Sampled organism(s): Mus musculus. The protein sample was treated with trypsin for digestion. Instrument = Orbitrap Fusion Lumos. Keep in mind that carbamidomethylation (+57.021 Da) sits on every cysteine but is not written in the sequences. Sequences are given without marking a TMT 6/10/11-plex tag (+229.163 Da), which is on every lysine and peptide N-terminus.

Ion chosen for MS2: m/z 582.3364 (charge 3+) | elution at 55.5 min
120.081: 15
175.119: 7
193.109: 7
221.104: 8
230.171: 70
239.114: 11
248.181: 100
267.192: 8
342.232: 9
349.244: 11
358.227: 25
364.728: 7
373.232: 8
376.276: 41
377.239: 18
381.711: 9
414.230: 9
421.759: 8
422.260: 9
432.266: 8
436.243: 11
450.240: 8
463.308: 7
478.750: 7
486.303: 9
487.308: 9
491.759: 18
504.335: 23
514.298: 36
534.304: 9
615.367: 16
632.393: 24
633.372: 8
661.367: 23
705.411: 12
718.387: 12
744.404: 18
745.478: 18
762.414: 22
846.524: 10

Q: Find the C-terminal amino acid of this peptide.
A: K, lysine.

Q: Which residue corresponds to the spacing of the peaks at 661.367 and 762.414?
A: The step is 101.047; threonine (T) has residue mass 101.048 and matches it.

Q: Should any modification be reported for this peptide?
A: None.

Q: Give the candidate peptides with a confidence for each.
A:
  FHFTHTIQQK - firm

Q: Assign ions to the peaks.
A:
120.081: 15 F immonium
175.119: 7 ?
193.109: 7 ?
221.104: 8 int(TH-18)
230.171: 70 tag ion
239.114: 11 int(TH)
248.181: 100 ?
267.192: 8 ?
342.232: 9 ?
349.244: 11 a1
358.227: 25 ?
364.728: 7 y4-17(2+)
373.232: 8 ?
376.276: 41 y1
377.239: 18 b1
381.711: 9 b4(2+)
414.230: 9 ?
421.759: 8 ?
422.260: 9 ?
432.266: 8 ?
436.243: 11 ?
450.240: 8 b5(2+)
463.308: 7 ?
478.750: 7 ?
486.303: 9 a2
487.308: 9 y2-17
491.759: 18 b6-18(2+)
504.335: 23 y2
514.298: 36 b2
534.304: 9 y7-17(2+)
615.367: 16 y3-17
632.393: 24 y3
633.372: 8 a3
661.367: 23 b3
705.411: 12 ?
718.387: 12 ?
744.404: 18 b4-18
745.478: 18 y4
762.414: 22 b4
846.524: 10 y5

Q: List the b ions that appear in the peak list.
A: b1, b2, b3, b4 and b5.

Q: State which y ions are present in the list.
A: y1, y2, y3, y4 and y5.

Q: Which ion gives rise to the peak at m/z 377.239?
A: The signal at m/z 377.239 is annotated b1: the first residue (F), charge 1+.